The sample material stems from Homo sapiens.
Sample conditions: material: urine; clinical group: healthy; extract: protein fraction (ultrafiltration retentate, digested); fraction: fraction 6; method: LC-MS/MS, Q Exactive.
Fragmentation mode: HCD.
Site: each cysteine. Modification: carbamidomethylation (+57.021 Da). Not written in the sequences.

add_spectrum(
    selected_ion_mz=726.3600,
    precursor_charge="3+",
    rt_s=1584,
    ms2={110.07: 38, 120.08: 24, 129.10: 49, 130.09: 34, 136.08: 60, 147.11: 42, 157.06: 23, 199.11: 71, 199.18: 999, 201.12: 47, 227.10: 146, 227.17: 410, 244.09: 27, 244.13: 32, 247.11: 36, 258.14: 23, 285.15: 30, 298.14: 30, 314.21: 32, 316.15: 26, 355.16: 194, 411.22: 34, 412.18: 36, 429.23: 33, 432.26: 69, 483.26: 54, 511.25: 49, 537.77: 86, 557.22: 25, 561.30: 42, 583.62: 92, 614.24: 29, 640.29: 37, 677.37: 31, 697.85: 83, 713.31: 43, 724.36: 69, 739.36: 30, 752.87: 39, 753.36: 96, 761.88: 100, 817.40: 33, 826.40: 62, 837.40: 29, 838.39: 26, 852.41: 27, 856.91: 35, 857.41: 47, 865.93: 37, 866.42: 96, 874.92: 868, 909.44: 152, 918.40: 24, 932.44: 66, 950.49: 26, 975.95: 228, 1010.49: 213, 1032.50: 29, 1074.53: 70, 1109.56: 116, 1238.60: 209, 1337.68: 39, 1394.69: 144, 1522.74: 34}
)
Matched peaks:
y(1)-H2O 129.10
y(1)-NH3 130.09
imm. Y 136.08
y(1) 147.11
int PE-CO 199.11
a(2) 199.18
int LS 201.12
int PE 227.10
b(2) 227.17
y(2)-H2O 258.14
int QGV 285.15
int LSD-H2O 298.14
b(3) 314.21
int LSD 316.15
int PEQ 355.16
b(4)-H2O 411.22
int PEQG 412.18
b(4) 429.23
y(3) 432.26
int PEQGV 511.25
y(4) 561.30
int PEQGVE 640.29
y(12) 2+ 697.85
y(5) 724.36
y(13)-H2O 2+ 752.87
y(13)-NH3 2+ 753.36
y(13) 2+ 761.88
y(14)-H2O 2+ 817.40
y(14) 2+ 826.40
y(6) 852.41
y(15)-NH3 2+ 866.42
y(15) 2+ 874.92
y(7) 909.44
y(16) 2+ 932.44
y(17) 2+ 975.95
y(8) 1010.49
y(18) 2+ 1032.50
y(9) 1109.56
y(10) 1238.60
y(12) 1394.69
y(13) 1522.74
Potential peptides:
1. LLSDPEQGVEVTGQYEREK (almost certain)
PTMs: none
Monoisotopic mass: 2176.0648 Da
Intensity explained: 85%
Observed mass: 2176.058 Da
Order not shown by the fragments: G8-V9, R17-E18